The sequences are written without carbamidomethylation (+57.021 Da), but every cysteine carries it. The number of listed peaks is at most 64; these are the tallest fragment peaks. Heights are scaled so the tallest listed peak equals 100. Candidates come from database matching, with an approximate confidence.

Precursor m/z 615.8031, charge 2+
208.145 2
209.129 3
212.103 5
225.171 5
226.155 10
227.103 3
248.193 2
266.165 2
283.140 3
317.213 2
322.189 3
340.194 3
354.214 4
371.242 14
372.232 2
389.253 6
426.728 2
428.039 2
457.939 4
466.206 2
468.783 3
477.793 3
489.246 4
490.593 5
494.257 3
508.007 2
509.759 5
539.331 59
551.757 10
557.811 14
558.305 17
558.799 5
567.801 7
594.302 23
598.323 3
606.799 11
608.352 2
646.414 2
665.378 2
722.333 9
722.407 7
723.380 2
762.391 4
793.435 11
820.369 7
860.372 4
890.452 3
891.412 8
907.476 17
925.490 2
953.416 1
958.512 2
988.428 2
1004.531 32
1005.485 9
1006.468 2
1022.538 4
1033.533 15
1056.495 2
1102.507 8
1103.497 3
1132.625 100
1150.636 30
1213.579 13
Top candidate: KPNAGGS(+79.97)PAPVR - near certain
Chemical formula: C49H84N17O18P | Precursor error: -0.1 ppm | Matched intensity: 45% | Bonds covered: 7 of 11 | Protein's organism: Homo sapiens | Precursor neutral mass: 1229.592 Da
What each peak is:
208.145 2 b2-H2O
209.129 3 b2-NH3
212.103 5 int. PN
225.171 5 ?
226.155 10 b2
227.103 3 ?
248.193 2 ?
266.165 2 ?
283.140 3 int. PNA
317.213 2 ?
322.189 3 b3-H2O
340.194 3 b3
354.214 4 y3-NH3
371.242 14 y3
372.232 2 ?
389.253 6 ?
426.728 2 ?
428.039 2 ?
457.939 4 ?
466.206 2 ?
468.783 3 ?
477.793 3 ?
489.246 4 ?
490.593 5 ?
494.257 3 ?
508.007 2 ?
509.759 5 ?
539.331 59 y5
551.757 10 y11++
557.811 14 ?
558.305 17 ?
558.799 5 ?
567.801 7 ?
594.302 23 b7-H3PO4
598.323 3 ?
606.799 11 prec-H2O++
608.352 2 y6-H3PO4
646.414 2 ?
665.378 2 y7-H3PO4
722.333 9 ?
722.407 7 ?
723.380 2 ?
762.391 4 b9-H3PO4
793.435 11 y9-H3PO4
820.369 7 y8
860.372 4 b9
890.452 3 ?
891.412 8 y9
907.476 17 y10-H3PO4
925.490 2 ?
953.416 1 ?
958.512 2 b11-H3PO4
988.428 2 y10-NH3
1004.531 32 y11-H3PO4
1005.485 9 ?
1006.468 2 ?
1022.538 4 ?
1033.533 15 ?
1056.495 2 b11
1102.507 8 y11
1103.497 3 ?
1132.625 100 ?
1150.636 30 ?
1213.579 13 ?

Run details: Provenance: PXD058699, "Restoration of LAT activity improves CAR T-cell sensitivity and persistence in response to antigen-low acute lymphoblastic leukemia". In terms of species, the sample is from Homo sapiens. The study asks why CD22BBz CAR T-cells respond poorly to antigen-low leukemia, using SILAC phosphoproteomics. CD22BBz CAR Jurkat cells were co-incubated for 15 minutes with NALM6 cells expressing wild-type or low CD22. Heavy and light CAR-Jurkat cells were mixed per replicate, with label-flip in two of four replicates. Digested with trypsin. Acquisition was done on Q Exactive HF-X. Processing: isotope clusters collapsed and converted to charge 1; other peaks left as measured.